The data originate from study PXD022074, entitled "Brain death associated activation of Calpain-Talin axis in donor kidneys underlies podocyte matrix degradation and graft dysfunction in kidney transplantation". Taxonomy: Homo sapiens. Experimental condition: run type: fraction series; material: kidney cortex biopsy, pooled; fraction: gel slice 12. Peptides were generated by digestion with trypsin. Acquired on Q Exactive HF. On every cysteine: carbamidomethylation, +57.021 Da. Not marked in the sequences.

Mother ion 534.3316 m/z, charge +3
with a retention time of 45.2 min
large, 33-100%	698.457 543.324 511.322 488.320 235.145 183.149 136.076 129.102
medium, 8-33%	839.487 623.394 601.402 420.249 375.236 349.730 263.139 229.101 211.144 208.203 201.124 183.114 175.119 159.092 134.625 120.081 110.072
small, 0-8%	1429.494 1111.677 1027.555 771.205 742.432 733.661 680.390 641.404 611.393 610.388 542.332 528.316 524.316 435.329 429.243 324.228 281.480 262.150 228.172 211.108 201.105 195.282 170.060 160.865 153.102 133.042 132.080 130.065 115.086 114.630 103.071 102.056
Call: YVVKDGKLPLLLSR
Confidence in the match: 99%
Modified residues: none; Elemental formula: C75H129N19O19; Explained intensity: 57%; Bonds covered: 8 of 13; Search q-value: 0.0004; Species: Homo sapiens; Measured neutral mass: 1599.973 Da; Order not fixed by the main ion series: Y1-V2, V3-K4, D5-L8
Ion assignments:
| m/z | ion |
|---|---|
| 175.119 | y1 |
| 262.150 | y2 |
| 375.236 | y3 |
| 488.320 | y4 |
| 601.402 | y5 |
| 698.457 | y6 |
| 349.730 | y6++ |
| 1111.677 | y10 |
| 263.139 | b2 |
| 611.393 | y11-H2O++ |
| 235.145 | a2 |
| 183.114 | int. LS-H2O |
| 183.149 | int. LP-CO |
| 201.124 | int. LS |
| 211.144 | int. LP |
| 228.172 | int. VK |
| 324.228 | int. LPL |
| 429.243 | int. KDGK |
| 136.076 | Imm-Y |